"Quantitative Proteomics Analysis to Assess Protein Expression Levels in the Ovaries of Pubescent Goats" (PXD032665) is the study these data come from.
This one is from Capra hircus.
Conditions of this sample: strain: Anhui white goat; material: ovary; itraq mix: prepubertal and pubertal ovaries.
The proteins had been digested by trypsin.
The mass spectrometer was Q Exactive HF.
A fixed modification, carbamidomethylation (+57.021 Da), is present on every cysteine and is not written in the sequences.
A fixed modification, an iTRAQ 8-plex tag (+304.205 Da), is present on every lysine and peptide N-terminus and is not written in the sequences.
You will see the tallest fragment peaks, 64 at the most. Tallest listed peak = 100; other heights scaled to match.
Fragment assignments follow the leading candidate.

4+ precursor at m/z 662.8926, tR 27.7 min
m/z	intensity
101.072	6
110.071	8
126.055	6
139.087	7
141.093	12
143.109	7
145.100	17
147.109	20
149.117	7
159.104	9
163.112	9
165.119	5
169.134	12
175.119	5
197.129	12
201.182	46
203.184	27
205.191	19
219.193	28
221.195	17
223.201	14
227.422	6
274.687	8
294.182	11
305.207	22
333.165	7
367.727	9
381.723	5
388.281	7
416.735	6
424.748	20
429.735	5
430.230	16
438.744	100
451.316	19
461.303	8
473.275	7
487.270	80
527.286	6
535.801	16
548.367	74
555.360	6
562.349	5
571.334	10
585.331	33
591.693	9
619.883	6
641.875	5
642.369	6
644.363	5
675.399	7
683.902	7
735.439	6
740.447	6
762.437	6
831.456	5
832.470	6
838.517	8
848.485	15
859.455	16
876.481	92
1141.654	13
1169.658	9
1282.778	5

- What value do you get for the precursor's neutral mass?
  Take the m/z, subtract 1.00728, multiply what remains by 4, and you get 2647.541 Da.

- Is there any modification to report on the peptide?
  None to report.

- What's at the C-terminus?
  K (lysine).

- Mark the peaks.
  Q immonium = 101.07; internal PV-CO = 169.13; internal PV = 197.13; y(2)++ = 274.69; internal PPV = 294.18; b(4)++ = 381.72; b(5)-H2O++ = 429.74; b(5)-NH3++ = 430.23; b(5)++ = 438.74; y(1)+ = 451.32; b(6)++ = 487.27; b(7)-NH3++ = 527.29; b(7)++ = 535.80; y(2)+ = 548.37; y(4)++ = 555.36; internal EK = 562.35; b(8)++ = 585.33; y(10)+++ = 591.69; y(5)++ = 619.88; b(9)++ = 641.88; b(3)-NH3+ = 644.36; y(6)-NH3++ = 675.40; y(6)++ = 683.90; y(7)++ = 740.45; b(4)+ = 762.44; y(9)++ = 838.52; a(5)+ = 848.49; b(5)-NH3+ = 859.46; b(5)+ = 876.48; a(8)+ = 1141.65; b(8)+ = 1169.66

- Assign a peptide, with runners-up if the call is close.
  REATNPPVIQEEKPK
Reliability: high

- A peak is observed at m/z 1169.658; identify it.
  At m/z 1169.658: b(8)+, corresponding to the first 8 residues (REATNPPV), charge 1+.

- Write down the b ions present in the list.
  b4, b5, b6, b7, b8 and b9.

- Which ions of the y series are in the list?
  y1, y2, y4, y5, y6, y7, y9 and y10.

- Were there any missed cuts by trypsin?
  1 left uncut: after R1.